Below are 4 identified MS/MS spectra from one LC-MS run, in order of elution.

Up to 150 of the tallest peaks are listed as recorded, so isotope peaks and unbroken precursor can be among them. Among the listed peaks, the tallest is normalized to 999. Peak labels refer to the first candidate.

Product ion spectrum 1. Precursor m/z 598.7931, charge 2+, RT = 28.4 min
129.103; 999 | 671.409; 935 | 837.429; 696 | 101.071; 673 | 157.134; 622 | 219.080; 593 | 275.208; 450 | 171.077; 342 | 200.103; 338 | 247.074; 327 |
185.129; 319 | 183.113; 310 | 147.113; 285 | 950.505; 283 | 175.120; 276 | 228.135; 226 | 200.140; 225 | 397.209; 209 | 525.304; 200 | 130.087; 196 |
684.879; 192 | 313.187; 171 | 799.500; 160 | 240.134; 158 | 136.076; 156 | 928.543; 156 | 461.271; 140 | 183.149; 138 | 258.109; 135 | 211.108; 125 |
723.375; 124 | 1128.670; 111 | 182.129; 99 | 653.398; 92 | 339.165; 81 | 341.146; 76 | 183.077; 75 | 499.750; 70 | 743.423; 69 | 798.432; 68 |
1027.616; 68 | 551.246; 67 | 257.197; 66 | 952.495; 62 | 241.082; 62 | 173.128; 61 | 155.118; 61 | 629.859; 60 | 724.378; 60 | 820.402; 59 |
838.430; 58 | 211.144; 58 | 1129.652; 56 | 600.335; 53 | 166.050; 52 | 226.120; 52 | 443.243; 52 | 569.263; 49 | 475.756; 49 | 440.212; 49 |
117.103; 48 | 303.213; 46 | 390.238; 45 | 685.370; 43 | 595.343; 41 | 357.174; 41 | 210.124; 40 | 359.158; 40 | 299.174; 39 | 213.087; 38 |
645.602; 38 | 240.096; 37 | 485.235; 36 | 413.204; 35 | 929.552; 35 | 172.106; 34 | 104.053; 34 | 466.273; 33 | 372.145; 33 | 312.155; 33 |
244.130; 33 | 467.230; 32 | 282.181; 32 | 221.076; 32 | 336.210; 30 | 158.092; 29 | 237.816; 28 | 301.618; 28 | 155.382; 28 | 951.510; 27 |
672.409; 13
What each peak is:
| m/z | ion |
|---|---|
| 175.120 | y1 |
| 303.213 | y2 |
| 466.273 | y3 |
| 723.375 | y5 |
| 837.429 | y6 |
| 950.505 | y7 |
| 475.756 | y7++ |
| 247.074 | b2 |
| 158.092 | y1-NH3 |
| 820.402 | y6-NH3 |
| 219.080 | a2 |
| 339.165 | internal-LNE-H2O |
| 357.174 | internal-LNE |
| 485.235 | internal-LNEQ |
| 101.071 | imm(Q) |
| 104.053 | imm(M) |
| 136.076 | imm(Y) |
| 724.378 | y5 isotope |
| 838.430 | y6 isotope |
| 951.510 | y7 isotope |
Top hit: DMLNEQYKR
Estimated confidence: confident, 99%
Alternatives: -
Intensity explained: 28%; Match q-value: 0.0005; Order not fixed by the main ion series: D1-M2, E5-Q6
Probably mixed in: LAQVQETVEKPIADKK [z=3] - y1 147.113, b2 185.129, y2 275.208, b3 313.187, y3 390.238, y4 461.271, y6 671.409, y7 799.500, y8 928.543, y9 1027.616

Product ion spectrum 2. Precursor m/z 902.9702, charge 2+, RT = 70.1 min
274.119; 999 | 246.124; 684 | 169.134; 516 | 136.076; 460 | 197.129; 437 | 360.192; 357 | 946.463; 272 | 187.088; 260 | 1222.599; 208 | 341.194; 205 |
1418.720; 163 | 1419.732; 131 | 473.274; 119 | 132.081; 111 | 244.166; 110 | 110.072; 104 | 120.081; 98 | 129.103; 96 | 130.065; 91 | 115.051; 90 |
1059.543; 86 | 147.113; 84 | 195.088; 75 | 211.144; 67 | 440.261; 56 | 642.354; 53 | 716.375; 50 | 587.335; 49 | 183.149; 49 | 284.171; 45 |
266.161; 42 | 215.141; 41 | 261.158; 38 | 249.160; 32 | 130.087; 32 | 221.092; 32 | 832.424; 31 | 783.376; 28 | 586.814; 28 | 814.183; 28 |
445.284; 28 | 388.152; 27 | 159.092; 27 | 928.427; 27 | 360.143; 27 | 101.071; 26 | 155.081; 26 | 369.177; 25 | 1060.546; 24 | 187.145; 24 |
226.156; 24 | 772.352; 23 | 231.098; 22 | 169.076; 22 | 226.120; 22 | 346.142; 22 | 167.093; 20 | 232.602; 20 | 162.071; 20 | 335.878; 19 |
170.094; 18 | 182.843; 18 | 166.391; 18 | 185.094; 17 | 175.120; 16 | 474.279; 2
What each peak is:
| m/z | ion |
|---|---|
| 147.113 | y1 |
| 284.171 | y2 |
| 341.194 | y3 |
| 440.261 | y4 |
| 587.335 | y5 |
| 716.375 | y6 |
| 946.463 | y8 |
| 1059.543 | y9 |
| 1222.599 | y10 |
| 1418.720 | y12 |
| 274.119 | b2 |
| 129.103 | y1-H2O |
| 130.087 | y1-NH3 |
| 266.161 | y2-H2O |
| 246.124 | a2 |
| 167.093 | internal-GH-CO |
| 169.134 | internal-PV-CO |
| 183.149 | internal-IP-CO |
| 187.145 | internal-IT-CO |
| 195.088 | internal-GH |
| 197.129 | internal-PV |
| 211.144 | internal-IP |
| 215.141 | internal-IT |
| 231.098 | internal-TE |
| 360.143 | internal-TEE |
| 360.192 | internal-PVY |
| 473.274 | internal-IPVY |
| 110.072 | imm(H) |
| 120.081 | imm(F) |
| 136.076 | imm(Y) |
| 159.092 | imm(W) |
| 474.279 | internal-IPVY isotope |
| 1060.546 | y9 isotope |
| 1419.732 | y12 isotope |
Top hit: SWIPVYITEEFVGHK
Estimated confidence: confident, 98%
Alternatives: -
Intensity explained: 81%; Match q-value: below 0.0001; Order not fixed by the main ion series: S1-W2, P4-V5, T8-E9

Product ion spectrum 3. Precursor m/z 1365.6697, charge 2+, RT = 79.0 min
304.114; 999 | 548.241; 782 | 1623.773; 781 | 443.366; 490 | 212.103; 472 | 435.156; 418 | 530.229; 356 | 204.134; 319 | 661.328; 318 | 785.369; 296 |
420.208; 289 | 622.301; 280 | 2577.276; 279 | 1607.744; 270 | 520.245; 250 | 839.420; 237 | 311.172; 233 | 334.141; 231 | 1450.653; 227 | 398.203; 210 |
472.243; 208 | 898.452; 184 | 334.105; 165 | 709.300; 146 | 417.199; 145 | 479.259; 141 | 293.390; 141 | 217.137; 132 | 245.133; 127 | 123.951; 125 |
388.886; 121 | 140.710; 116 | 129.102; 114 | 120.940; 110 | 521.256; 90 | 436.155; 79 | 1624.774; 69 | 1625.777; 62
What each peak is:
| m/z | ion |
|---|---|
| 204.134 | y2 |
| 420.208 | y4 |
| 521.256 | y5 |
| 622.301 | y6 |
| 785.369 | y7 |
| 898.452 | y8 |
| 1623.773 | y15 |
| 304.114 | b3 |
| 435.156 | b4 |
| 548.241 | b5 |
| 661.328 | b6 |
| 129.102 | y1-H2O |
| 530.229 | b5-H2O |
| 520.245 | a5 |
| 212.103 | internal-PN |
| 217.137 | internal-ML-CO |
| 245.133 | internal-ML |
| 311.172 | internal-PNV |
| 334.105 | internal-SDM |
| 334.141 | internal-FAD |
| 398.203 | internal-PNVS |
| 436.155 | b4 isotope |
| 1624.774 | y15 isotope |
| 1625.777 | y15 2nd isotope |
Top hit: TSDMLIFADIPNVSVDNIYTTTDGK
Estimated confidence: probable, 90%
Alternatives: -
Intensity explained: 72%; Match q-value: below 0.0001; Order not fixed by the main ion series: T1-D3, F7-I10, P11-N17, T22-D23, G24-K25

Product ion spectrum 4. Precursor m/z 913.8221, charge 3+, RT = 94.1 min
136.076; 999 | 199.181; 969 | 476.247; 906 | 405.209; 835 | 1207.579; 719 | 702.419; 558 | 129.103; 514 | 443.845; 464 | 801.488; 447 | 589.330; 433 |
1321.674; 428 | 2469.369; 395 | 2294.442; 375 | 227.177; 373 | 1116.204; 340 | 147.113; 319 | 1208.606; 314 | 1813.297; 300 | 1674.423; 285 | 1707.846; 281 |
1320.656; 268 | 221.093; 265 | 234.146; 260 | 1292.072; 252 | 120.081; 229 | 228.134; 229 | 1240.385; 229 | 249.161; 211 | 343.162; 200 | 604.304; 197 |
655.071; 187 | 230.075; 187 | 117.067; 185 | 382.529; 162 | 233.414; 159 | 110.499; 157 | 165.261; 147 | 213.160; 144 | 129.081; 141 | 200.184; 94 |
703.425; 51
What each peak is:
| m/z | ion |
|---|---|
| 147.113 | y1 |
| 234.146 | y2 |
| 405.209 | y4 |
| 476.247 | y5 |
| 589.330 | y6 |
| 702.419 | y7 |
| 801.488 | y8 |
| 221.093 | b2 |
| 1207.579 | b11 |
| 604.304 | b11++ |
| 1320.656 | b12 |
| 129.103 | y1-H2O |
| 199.181 | internal-II-CO |
| 213.160 | internal-LV |
| 227.177 | internal-II |
| 228.134 | internal-IN |
| 230.075 | internal-ND |
| 343.162 | internal-IND |
| 136.076 | imm(Y) |
| 200.184 | internal-II-CO isotope |
| 703.425 | y7 isotope |
Top hit: YGVSTEKELEAIINDYLVLLAGNSK
Estimated confidence: probable, 90%
Alternatives: -
Intensity explained: 63%; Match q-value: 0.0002; Order not fixed by the main ion series: Y1-G2, V3-A11, I13-L17, G22-N23

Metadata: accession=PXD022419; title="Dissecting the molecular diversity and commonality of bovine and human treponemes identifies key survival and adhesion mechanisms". Experimental condition: material: cell pellet. Digested with trypsin. The data come from Q Exactive.